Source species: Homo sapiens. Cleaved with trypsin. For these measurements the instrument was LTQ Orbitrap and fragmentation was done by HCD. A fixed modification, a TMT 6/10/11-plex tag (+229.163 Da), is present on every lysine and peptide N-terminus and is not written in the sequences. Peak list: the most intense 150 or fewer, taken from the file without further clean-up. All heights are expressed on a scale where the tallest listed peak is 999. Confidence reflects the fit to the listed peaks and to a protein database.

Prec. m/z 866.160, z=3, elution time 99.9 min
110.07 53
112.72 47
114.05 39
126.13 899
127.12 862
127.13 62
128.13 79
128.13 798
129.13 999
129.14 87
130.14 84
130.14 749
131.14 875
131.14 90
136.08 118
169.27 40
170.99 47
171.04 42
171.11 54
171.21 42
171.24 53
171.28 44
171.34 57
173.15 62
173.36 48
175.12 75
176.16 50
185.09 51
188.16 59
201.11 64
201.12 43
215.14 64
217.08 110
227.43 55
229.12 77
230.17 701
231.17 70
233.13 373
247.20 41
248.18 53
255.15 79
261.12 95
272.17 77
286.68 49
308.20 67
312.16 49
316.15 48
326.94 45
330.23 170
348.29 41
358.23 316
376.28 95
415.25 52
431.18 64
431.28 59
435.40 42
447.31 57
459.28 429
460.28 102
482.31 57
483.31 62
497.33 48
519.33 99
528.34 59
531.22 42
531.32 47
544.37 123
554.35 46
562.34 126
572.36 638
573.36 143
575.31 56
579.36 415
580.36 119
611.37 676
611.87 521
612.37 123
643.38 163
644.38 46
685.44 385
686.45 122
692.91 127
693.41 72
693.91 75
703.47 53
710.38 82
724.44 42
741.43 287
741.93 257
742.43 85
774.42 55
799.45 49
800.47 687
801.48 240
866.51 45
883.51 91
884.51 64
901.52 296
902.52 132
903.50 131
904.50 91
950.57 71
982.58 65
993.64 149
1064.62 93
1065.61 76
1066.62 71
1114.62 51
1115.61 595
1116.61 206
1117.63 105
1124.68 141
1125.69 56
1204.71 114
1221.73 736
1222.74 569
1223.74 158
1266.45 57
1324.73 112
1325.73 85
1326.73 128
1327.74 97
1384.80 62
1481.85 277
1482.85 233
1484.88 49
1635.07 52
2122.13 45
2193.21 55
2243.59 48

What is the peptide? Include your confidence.
QTIIDTVDPYPMGKPPLPR
How sure: 99%
Could also be: none

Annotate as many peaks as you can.
175.12 [y1 +R]; 272.17 [y2 +P]; 482.31 [y4 +PL]; 579.36 [y5 +P]; 993.64 [y7 +GK]; 497.33 [y7 2+]; 1124.68 [y8 +M]; 1221.73 [y9 +P]; 611.37 [y9 2+]; 1384.80 [y10 +Y]; 692.91 [y10 2+]; 1481.85 [y11 +P]; 741.43 [y11 2+]; 358.23 [b1 +Q]; 459.28 [b2 +T]; 572.36 [b3 +I]; 685.44 [b4 +I]; 800.47 [b5 +D]; 901.52 [b6 +T]; 1115.61 [b8 +VD]; 255.15 [y2-NH3]; 562.34 [y5-NH3]; 1204.71 [y9-NH3]; 554.35 [b3-H2O]; 883.51 [b6-H2O]; 982.58 [b7-H2O]; 330.23 [a1]; 431.28 [a2]; 544.37 [a3]; 201.12 [int. TV]; 215.14 [int. TI]; 217.08 [int. DT]; 229.12 [int. ID]; 233.13 [int. PY-CO]; 261.12 [int. PY]; 308.20 [int. PPL]; 312.16 [int. VDP]; 316.15 [int. DTV]; 431.18 [int. DTVD]; 643.38 [int. PMGK]; 903.50 [int. PYPMGK]; 136.08 [immonium Y]; 230.17 [cleaved tag]; 126.13 [reporter ion]; 127.12 [reporter ion]; 127.13 [reporter ion]; 128.13 [reporter ion]; 128.13 [reporter ion]; 129.13 [reporter ion]; 129.14 [reporter ion]; 130.14 [reporter ion]; 130.14 [reporter ion]; 131.14 [reporter ion]; 131.14 [reporter ion]; 231.17 [cleaved tag iso1]; 460.28 [b2 iso1]; 573.36 [b3 iso1]; 580.36 [y5 iso1]; 611.87 [y9 2+ iso1]; 612.37 [y9 2+ iso2]; 644.38 [int. PMGK iso1]; 686.45 [b4 iso1]; 693.41 [y10 2+ iso1]; 693.91 [y10 2+ iso2]; 741.93 [y11 2+ iso1]; 742.43 [y11 2+ iso2]; 801.48 [b5 iso1]; 884.51 [b6-H2O iso1]; 902.52 [b6 iso1]; 904.50 [int. PYPMGK iso1]; 1116.61 [b8 iso1]; 1117.63 [b8 iso2]; 1222.74 [y9 iso1]; 1223.74 [y9 iso2]; 1482.85 [y11 iso1]

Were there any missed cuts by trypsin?
None present.

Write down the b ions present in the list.
b1, b2, b3, b4, b5, b6 and b8.

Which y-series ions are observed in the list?
y1, y2, y4, y5, y7, y8, y9, y10 and y11.

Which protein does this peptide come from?
Isoform 2 of Rap guanine nucleotide exchange factor 2 (RAPGEF2, Q9Y4G8-2), residues 153 to 171.